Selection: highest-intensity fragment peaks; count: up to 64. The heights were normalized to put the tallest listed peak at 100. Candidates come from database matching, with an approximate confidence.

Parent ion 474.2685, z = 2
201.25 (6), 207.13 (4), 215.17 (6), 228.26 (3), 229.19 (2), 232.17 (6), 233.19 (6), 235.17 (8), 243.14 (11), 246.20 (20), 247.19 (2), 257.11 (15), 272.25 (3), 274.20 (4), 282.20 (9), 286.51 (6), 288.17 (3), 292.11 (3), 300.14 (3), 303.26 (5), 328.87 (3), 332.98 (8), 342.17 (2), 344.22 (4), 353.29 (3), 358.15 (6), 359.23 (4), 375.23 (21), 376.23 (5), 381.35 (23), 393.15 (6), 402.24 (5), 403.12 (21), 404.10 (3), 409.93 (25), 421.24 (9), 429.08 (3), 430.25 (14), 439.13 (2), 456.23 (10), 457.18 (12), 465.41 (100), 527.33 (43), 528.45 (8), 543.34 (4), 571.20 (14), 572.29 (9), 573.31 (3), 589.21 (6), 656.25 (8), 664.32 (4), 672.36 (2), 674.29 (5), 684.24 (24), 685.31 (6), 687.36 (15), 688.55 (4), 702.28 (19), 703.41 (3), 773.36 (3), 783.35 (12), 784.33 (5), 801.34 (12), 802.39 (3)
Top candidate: EGPHPAIVK 99%
Mods: none | Precursor error: -1.2 ppm | Intensity explained: 60% | Cleavages seen: 8 of 8 | Protein match: Cephalosporin-C deacetylase (cah, P94388) | Location: 79-87 | Protein's organism: Bacillus subtilis | Neutral mass: 946.522 Da
Assigned peaks: y2 at 246.20, y3-17 at 342.17, y7(2+) at 381.35, b4-18 at 403.12, b4-18 13C at 404.10, y8(2+) at 409.93, b4 at 421.24, y4 at 430.25, precursor-18(2+) at 465.41, y5 at 527.33, y5 13C at 528.45, b6-18 at 571.20, b6 at 589.21, y6 at 664.32, b7-18 at 684.24, b7-18 13C at 685.31, b7 at 702.28, b7 13C at 703.41, b8-18 at 783.35, b8-18 13C at 784.33, b8 at 801.34, b8 13C at 802.39

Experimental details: The sample comes from Bacillus subtilis subsp. subtilis NCIB 3610 = ATCC 6051 = DSM 10. The sample: strain: NCIB 3610; material: pellicle biofilm cells; time: 32 h. Proteins were proteolysed with trypsin. Fragmentation was carried out by HCD. Expect fragment mass errors of up to 0.5 m/z.